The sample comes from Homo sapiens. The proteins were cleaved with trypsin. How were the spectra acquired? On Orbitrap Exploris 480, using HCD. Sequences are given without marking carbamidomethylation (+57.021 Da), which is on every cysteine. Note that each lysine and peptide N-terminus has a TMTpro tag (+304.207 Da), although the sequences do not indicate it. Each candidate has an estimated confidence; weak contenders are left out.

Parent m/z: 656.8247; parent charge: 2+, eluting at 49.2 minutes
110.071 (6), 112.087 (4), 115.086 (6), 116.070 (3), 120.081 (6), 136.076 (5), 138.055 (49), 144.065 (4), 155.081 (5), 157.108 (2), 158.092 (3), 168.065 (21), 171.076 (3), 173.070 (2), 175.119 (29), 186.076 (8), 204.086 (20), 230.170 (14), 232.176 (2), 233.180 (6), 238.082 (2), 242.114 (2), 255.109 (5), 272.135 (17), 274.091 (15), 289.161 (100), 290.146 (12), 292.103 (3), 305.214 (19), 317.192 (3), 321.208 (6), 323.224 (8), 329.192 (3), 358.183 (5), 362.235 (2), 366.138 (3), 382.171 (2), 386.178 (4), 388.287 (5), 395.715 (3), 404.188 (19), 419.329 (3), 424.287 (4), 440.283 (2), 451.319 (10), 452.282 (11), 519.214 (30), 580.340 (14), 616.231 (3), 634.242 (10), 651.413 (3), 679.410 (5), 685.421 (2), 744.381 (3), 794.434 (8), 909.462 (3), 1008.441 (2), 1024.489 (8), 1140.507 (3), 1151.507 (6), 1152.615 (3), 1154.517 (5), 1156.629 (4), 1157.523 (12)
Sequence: FQVDN[+0.9840]N[+0.9840]NR, probability 0.99
Calculated monoisotopic mass: 1311.6380 Da; Precursor mass error: -2.4 ppm; Matched intensity: 51%; Backbone bonds with an ion: 7 of 7
Interpreted peaks:
110.071 6 none
112.087 4 imm R-NH3
115.086 6 none
116.070 3 none
120.081 6 imm F
136.076 5 none
138.055 49 none
144.065 4 none
155.081 5 none
157.108 2 y1-H2O
158.092 3 y1-NH3
168.065 21 none
171.076 3 none
173.070 2 none
175.119 29 y1
186.076 8 none
204.086 20 none
230.170 14 none
232.176 2 none
233.180 6 none
238.082 2 none
242.114 2 none
255.109 5 none
272.135 17 y2-NH3
274.091 15 none
289.161 100 y2
290.146 12 none
292.103 3 none
305.214 19 whole tag
317.192 3 none
321.208 6 none
323.224 8 none
329.192 3 none
358.183 5 none
362.235 2 none
366.138 3 none
382.171 2 none
386.178 4 y3-H2O
388.287 5 none
395.715 3 none
404.188 19 y3
419.329 3 none
424.287 4 a1
440.283 2 none
451.319 10 none
452.282 11 b1
519.214 30 y4
580.340 14 b2
616.231 3 y5-H2O
634.242 10 y5
651.413 3 a3
679.410 5 b3
685.421 2 none
744.381 3 none
794.434 8 b4
909.462 3 b5
1008.441 2 none
1024.489 8 b6
1140.507 3 none
1151.507 6 none
1152.615 3 none
1154.517 5 none
1156.629 4 none
1157.523 12 none